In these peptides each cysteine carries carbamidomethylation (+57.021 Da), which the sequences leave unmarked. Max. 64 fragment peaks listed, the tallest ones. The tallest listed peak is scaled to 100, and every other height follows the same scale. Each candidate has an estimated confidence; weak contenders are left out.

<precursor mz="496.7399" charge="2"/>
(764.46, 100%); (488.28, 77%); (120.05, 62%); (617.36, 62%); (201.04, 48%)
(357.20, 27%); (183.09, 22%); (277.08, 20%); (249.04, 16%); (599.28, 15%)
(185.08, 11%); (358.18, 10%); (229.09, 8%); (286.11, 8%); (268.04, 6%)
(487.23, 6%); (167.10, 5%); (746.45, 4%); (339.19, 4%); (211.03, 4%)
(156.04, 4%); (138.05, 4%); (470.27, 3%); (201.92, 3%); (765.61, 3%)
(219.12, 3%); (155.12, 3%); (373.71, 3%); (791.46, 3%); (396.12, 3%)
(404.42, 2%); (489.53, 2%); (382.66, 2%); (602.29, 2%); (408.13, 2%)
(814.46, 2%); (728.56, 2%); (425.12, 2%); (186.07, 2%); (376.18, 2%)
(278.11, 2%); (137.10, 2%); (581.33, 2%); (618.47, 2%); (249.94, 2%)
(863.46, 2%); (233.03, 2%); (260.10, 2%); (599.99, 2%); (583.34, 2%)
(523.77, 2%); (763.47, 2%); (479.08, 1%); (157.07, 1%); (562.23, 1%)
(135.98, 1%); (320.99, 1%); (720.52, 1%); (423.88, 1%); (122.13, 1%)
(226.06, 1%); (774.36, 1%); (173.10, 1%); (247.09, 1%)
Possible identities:
  EVFEMATR[+10.0083] (high)
PTMs: a heavy SILAC label on R8
Molecular formula: C36[13C]6H67N7[15N]4O14S
Monoisotopic mass: 991.4672 Da
Precursor mass error: -2.0 ppm
Bond coverage: 6 of 7
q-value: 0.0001
Labelled peaks: {"185.08": "y1", "286.11": "y2", "357.20": "y3", "488.28": "y4", "617.36": "y5", "764.46": "y6", "382.66": "y6(2+)", "229.09": "b2", "167.10": "y1-H2O", "339.19": "y3-H2O", "470.27": "y4-H2O", "599.28": "y5-H2O", "746.45": "y6-H2O", "211.03": "b2-H2O", "487.23": "b4-H2O", "201.04": "a2", "120.05": "F immonium", "618.47": "y5 iso1", "765.61": "y6 iso1"}

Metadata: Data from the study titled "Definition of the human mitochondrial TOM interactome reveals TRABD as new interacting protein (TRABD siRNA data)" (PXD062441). The biological source of the sample is Homo sapiens. Enzyme used for proteolysis: trypsin. Note that the data were acquired on Orbitrap Ascend with HCD fragmentation. Fragment m/z values are accurate only to about 0.5.